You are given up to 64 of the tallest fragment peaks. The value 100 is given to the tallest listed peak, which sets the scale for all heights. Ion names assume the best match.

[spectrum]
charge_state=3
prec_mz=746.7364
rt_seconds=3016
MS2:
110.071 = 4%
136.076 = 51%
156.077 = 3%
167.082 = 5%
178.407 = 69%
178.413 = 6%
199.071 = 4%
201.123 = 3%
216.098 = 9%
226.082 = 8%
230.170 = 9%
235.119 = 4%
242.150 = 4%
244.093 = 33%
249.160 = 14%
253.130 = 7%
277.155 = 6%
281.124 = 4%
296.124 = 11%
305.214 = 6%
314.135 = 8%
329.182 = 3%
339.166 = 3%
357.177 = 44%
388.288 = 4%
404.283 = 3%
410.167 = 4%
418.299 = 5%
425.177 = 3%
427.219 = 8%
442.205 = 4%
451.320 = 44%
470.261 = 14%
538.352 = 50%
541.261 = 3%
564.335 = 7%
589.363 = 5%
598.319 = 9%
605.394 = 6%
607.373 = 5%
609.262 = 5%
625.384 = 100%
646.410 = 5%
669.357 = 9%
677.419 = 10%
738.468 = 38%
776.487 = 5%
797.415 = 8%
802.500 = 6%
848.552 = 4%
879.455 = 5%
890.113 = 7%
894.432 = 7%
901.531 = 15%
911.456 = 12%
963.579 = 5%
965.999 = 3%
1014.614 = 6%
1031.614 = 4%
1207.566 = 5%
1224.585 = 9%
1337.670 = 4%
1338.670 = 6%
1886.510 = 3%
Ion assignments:
136.076  imm(Y)
201.123  internal-LS
216.098  a2
226.082  b2-H2O
242.150  internal-LQ
244.093  b2
249.160  internal-LY-CO
277.155  internal-LY
296.124  internal-PSE-H2O
305.214  cleaved tag
314.135  internal-PSE
329.182  a3
339.166  b3-H2O
357.177  b3
427.219  internal-PSEL
442.205  internal-QAQN
451.320  y1
470.261  b4
538.352  y2
598.319  b5
607.373  y3-H2O
625.384  y3
669.357  b6
738.468  y4
797.415  b7
894.432  b8-NH3
901.531  y5
911.456  b8
1014.614  y6
1207.566  b11-NH3
1224.585  b11
1337.670  b12
1338.670  b12 M+1
Peptide: NELLQAQNPSELYLSSK(tmtpro)
Confidence in the match: very high
Calculated monoisotopic mass: 2237.1864 Da
Organism: Homo sapiens
Stretches of unproven order: N1-E2, P9-E11

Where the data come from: The origin of the sample is Homo sapiens. Recorded for this sample: strain: HCT116; material: cell lysate; extract: soluble fraction after 48-58 °C heat gradient; multiplexed treatments: water control, O-acetyl-ADP-ribose, ADP-ribose, nicotinamide, NAD, AMP (1 mM each). Digestion was done with trypsin. MS2 spectra: HCD, acquired on Orbitrap Fusion Lumos.